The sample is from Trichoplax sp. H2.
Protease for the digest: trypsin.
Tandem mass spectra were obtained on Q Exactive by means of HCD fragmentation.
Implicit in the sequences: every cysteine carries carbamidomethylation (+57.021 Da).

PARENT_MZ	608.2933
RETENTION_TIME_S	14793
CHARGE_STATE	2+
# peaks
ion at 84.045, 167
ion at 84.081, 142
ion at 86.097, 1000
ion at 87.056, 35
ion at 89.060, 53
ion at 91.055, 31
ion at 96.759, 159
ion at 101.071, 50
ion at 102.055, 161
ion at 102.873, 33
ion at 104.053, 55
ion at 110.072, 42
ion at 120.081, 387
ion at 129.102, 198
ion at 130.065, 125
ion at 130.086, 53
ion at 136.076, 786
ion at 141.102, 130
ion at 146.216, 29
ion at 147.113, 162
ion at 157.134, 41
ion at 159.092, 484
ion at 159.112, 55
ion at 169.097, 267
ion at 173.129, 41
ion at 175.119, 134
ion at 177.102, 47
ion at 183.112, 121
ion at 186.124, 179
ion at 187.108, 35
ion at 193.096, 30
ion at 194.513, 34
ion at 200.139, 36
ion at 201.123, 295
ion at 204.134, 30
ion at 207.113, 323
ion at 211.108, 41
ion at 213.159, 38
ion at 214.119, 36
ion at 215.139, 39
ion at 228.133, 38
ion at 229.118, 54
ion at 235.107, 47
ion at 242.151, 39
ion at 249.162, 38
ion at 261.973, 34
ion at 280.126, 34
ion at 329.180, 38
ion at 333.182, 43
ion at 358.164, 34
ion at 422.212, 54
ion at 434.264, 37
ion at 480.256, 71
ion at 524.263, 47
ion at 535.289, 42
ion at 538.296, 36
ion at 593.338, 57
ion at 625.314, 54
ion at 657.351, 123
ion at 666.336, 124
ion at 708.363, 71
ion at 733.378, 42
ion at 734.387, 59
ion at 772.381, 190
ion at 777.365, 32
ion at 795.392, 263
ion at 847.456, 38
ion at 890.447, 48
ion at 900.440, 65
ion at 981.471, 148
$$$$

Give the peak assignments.
y1 +R at 175.119, y3 +TG at 333.182, y4 +F at 480.256, y5 +I at 593.338, y6 +D at 708.363, y7 +S at 795.392, y8 +W at 981.471, b2 +AY at 235.107, a2 at 207.113, internal-DI-CO at 201.123, internal-DI at 229.118, imm(L/I) at 86.097, imm(F) at 120.081, imm(Y) at 136.076, imm(W) at 159.092

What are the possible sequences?
1. AYWSDIFTGR (confidence 99%)